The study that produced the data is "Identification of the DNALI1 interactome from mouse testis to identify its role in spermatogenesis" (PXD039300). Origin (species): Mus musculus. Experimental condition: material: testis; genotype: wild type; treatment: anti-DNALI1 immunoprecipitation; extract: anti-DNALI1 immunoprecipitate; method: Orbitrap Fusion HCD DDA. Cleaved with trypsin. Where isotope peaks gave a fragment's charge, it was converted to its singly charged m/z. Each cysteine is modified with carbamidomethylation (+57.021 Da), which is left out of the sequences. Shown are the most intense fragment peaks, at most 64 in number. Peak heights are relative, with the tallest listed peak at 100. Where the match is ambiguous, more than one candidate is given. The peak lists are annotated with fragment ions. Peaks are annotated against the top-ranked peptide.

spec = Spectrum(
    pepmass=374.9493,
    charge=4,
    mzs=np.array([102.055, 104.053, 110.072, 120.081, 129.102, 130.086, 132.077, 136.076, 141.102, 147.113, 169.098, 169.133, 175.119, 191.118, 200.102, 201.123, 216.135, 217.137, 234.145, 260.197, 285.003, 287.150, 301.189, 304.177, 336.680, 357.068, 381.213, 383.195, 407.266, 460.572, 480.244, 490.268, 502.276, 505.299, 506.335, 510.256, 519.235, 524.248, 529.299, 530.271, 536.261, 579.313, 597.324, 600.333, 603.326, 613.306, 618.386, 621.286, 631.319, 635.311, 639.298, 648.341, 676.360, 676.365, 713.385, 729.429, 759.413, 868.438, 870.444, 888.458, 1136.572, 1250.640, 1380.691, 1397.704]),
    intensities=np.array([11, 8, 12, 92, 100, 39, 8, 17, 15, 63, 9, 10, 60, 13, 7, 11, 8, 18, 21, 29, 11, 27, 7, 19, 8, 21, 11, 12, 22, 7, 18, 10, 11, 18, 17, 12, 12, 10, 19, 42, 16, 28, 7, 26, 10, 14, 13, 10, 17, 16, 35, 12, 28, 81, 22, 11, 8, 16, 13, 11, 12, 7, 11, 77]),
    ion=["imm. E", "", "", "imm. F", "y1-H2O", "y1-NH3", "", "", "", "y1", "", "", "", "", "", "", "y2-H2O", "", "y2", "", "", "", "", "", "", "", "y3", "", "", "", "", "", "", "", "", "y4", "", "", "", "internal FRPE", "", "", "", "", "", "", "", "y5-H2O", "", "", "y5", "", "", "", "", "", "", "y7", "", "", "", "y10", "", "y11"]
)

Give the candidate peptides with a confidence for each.
VFRPETKEEFSK (very high)

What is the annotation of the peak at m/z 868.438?
Assignment for m/z 868.438: y7, i.e. the last 7 residues (TKEEFSK), charge 1+.

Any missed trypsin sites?
Missed sites: 1, after K7.

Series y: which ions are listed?
y1, y2, y3, y4, y5, y7, y10 and y11.